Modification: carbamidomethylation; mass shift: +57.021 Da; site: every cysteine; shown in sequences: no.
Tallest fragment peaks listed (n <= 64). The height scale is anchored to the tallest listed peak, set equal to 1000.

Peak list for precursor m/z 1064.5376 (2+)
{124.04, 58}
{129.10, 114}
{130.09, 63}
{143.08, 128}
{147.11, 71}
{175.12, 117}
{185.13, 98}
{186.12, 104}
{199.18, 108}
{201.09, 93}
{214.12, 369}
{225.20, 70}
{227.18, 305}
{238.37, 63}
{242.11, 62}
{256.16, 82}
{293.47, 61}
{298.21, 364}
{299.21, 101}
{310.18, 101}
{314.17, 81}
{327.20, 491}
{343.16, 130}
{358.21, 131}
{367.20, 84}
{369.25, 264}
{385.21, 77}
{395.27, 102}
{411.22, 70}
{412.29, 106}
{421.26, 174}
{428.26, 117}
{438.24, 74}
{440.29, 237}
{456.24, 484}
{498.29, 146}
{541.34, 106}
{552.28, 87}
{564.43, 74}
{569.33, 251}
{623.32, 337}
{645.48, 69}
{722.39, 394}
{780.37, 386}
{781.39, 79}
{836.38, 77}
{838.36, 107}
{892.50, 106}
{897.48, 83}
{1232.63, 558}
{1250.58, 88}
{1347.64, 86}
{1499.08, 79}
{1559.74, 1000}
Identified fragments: 129.10 y1-18, 130.09 y1-17, 143.08 AA internal, 147.11 y1, 185.13 LA internal, 199.18 a2, 201.09 AE internal, 214.12 AAA internal, 227.18 b2, 256.16 LAA internal, 298.21 b3, 310.18 y2, 327.20 LAAA internal, 343.16 AAAE internal, 369.25 b4, 385.21 DAVV internal, 412.29 a5, 438.24 y3, 440.29 b5, 541.34 a6, 552.28 y4, 569.33 b6, 623.32 y5, 722.39 y6, 780.37 y14(2+), 836.38 y15-17(2+), 892.50 y8, 1232.63 y11, 1559.74 y14
Suggested sequence: LLAAAEPDDPQDAVVANQYK
Confidence: confident
Mods: none
Calculated monoisotopic mass: 2127.0484 Da
Protein's organism: Homo sapiens

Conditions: Source species: Homo sapiens. Experimental condition: material: cell line; strain: DOV13. How were the ions fragmented? By HCD.